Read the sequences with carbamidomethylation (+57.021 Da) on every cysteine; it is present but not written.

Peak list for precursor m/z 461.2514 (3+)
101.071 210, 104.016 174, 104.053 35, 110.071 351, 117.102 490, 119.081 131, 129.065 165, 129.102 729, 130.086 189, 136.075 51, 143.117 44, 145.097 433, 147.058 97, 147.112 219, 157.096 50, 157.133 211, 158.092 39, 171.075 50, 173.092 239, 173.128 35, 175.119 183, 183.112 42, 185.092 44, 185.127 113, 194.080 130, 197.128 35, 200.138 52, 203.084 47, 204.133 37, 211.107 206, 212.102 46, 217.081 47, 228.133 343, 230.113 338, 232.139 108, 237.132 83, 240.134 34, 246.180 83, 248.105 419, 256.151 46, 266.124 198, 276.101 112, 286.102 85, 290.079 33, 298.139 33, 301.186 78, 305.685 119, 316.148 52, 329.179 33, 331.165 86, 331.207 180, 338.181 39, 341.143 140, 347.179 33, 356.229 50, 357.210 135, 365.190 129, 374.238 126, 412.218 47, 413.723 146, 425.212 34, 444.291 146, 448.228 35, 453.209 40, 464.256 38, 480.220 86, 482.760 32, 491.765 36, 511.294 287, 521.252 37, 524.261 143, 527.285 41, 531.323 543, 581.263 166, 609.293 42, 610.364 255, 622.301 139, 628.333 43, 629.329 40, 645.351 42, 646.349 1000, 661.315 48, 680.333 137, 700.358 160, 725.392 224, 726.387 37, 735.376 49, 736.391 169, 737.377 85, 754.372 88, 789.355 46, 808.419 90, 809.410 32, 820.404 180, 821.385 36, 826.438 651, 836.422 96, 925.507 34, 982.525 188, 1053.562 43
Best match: VQTAGVTDVHQVK, probability 0.99
Modified residues: none
Molecular formula: C59H100N18O20
Error: -2.7 ppm
Cleavages seen: 11 of 12
Species: Mytilus edulis
Neutral mass: 1380.732 Da
Peak annotations: 129.102 (y(1)-H2O), 826.438 (y(7)), 110.071 (immonium H), 228.133 (b(2)), 230.113 (TAG internal), 511.294 (y(4)), 610.364 (y(5)), 725.392 (y(6)), 147.112 (y(1)), 101.071 (immonium Q), 211.107 (b(2)-NH3), 130.086 (y(1)-NH3), 982.525 (y(9)), 413.723 (y(7) 2+), 357.210 (y(3)-NH3), 365.190 (VHQ internal), 374.238 (y(3)), 305.685 (y(5) 2+), 808.419 (y(7)-H2O), 754.372 (b(8)-H2O), 480.220 (DVHQ internal), 246.180 (y(2)), 301.186 (a(3)), 200.138 (a(2)), 316.148 (VTD internal), 356.229 (y(3)-H2O), 212.102 (TAG-H2O internal), 256.151 (y(4) 2+), 1053.562 (y(10)), 527.285 (y(10) 2+), 453.209 (TDVH internal), 464.256 (VHQV internal), 491.765 (y(9) 2+), 925.507 (y(8)), 329.179 (b(3)), 298.139 (VTD-H2O internal), 809.410 (y(7)-NH3), 482.760 (y(9)-H2O 2+)

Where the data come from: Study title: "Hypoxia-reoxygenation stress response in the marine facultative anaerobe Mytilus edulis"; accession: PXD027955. Derived from Mytilus edulis. Sample details: material: digestive gland mitochondria; extract: phosphoprotein enrichment; treatment: hypoxia-reoxygenation (10 min anoxia, 15 min reoxygenation). The digesting enzyme was trypsin. Run on Q Exactive.